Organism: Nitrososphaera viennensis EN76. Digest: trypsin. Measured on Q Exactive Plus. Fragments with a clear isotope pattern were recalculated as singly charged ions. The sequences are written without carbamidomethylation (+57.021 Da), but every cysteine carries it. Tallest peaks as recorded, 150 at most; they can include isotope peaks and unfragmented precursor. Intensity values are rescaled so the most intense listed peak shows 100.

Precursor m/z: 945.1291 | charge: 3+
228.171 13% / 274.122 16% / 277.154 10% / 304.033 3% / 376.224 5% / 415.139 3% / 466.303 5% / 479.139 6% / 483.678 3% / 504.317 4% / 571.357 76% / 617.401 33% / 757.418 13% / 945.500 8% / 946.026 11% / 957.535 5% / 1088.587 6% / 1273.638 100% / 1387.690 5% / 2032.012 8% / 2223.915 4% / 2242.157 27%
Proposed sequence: ICGGGM[+15.9949]PIGVVCGDKDIMSLADPVSIR, probable
Monoisotopic mass: 2832.3642 Da
Matched intensity: 41%
Bonds covered: 6 of 26
Observed mass: 2832.365 Da
Peak assignments:
b2 274.122
int PIGVV 466.303
y5 571.357
y7 757.418
y9 957.535
y19 2032.012
y21 2242.157